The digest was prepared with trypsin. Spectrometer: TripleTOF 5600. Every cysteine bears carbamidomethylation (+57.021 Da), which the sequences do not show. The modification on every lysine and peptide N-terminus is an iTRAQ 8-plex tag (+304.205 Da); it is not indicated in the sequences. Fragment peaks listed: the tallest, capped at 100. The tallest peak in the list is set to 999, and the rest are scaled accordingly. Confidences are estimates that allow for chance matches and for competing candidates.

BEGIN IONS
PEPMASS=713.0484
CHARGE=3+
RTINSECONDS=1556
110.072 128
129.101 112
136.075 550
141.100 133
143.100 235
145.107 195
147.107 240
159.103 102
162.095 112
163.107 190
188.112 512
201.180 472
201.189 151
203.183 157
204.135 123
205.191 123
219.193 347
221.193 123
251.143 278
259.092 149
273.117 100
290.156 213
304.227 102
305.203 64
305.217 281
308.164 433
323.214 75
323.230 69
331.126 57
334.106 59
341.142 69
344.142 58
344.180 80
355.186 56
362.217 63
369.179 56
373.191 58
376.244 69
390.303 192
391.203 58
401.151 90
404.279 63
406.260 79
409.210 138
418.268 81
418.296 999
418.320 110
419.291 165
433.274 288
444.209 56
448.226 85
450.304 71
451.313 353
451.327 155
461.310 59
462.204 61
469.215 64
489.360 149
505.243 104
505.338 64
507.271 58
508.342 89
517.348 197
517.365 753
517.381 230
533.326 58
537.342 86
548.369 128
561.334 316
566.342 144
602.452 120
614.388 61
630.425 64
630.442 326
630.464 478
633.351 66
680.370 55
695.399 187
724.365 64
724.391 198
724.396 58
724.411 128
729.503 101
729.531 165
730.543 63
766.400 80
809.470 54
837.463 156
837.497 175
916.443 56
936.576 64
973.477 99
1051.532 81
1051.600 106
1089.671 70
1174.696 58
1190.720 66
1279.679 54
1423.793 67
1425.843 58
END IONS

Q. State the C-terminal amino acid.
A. Lysine, symbol K.

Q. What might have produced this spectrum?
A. QQYLVDIDYEDK, near certain

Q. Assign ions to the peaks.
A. imm Y 136.075, b_1 433.274, y_1 451.313, a_2 533.326, b_2 561.334, y_2 566.342, y_3 695.399, b_3 724.391, b_4 837.463, y_5 973.477, b_8 1279.679

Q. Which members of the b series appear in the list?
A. b1, b2, b3, b4 and b8.

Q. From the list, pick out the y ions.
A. y1, y2, y3 and y5.

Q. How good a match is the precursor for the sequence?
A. Since the calculated m/z is 713.0473, the error works out to +1.6 ppm.